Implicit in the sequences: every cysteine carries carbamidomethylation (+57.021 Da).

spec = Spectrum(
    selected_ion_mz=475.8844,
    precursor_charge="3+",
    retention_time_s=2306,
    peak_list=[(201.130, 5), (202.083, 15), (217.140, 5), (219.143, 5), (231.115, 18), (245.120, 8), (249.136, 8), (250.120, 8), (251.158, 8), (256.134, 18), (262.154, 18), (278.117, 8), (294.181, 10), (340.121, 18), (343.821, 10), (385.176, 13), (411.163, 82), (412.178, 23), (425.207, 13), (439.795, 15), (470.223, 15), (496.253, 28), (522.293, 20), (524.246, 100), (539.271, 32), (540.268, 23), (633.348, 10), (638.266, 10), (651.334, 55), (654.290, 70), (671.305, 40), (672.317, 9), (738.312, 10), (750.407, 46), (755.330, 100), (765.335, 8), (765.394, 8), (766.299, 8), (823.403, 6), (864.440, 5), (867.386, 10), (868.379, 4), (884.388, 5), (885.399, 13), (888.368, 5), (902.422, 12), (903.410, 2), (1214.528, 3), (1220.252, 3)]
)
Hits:
1. HSDAIFTDNYSR | secure
Mods: none; Error: -0.5 ppm; Explained intensity: 51%; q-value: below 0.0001
Fragment ions: y2-17 at 245.120; y2 at 262.154; b3 at 340.121; b4 at 411.163; y3 at 425.207; a5 at 496.253; b5 at 524.246; y5 at 654.290; b6 at 671.305; y6-17 at 738.312; y6 at 755.330; y7-18 at 884.388

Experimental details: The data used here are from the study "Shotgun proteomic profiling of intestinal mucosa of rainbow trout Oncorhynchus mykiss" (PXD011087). The sample was prepared from Oncorhynchus mykiss. The sample: material: posterior intestinal mucosa; treatment: mock exposure (sterile tryptic soya broth); time: 3 days post exposure; extract: FASP tryptic digest. The digest was prepared with trypsin. Mass spectrometer: TripleTOF 5600.